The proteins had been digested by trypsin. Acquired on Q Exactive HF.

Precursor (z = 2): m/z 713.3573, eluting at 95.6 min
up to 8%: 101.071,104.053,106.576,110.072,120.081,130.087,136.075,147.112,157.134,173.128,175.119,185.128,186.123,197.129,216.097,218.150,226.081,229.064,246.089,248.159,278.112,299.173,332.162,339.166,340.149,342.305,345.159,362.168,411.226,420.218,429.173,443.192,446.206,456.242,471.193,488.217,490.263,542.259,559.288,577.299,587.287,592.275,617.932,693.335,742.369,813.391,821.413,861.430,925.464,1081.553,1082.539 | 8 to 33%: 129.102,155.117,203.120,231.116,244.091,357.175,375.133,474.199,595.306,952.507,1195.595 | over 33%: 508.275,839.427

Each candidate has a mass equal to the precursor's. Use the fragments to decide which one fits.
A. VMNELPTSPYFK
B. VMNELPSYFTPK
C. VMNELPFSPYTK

C
Matching the b and y ions to the spectrum gives 11 for A, 11 for B and 15 for C.

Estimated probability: 99%
Fragment assignments: 147.112: y1; 248.159: y2; 411.226: y3; 508.275: y4; 595.306: y5; 742.369: y6; 839.427: y7; 420.218: y7 2+; 952.507: y8; 1081.553: y9; 1195.595: y10; 231.116: b2; 345.159: b3; 474.199: b4; 587.287: b5; 129.102: y1-H2O; 130.087: y1-NH3; 490.263: y4-H2O; 577.299: y5-H2O; 821.413: y7-H2O; 813.391: b7-H2O; 203.120: a2; 446.206: a4; 559.288: a5; 216.097: internal NE-CO; 226.081: internal NE-H2O; 244.091: internal NE; 246.089: internal MN; 332.162: internal PFS; 339.166: internal NEL-H2O; 357.175: internal NEL; 362.168: internal PYT; 375.133: internal MNE; 488.217: internal MNEL; 592.275: internal PFSPY; 104.053: immonium M; 120.081: immonium F; 136.075: immonium Y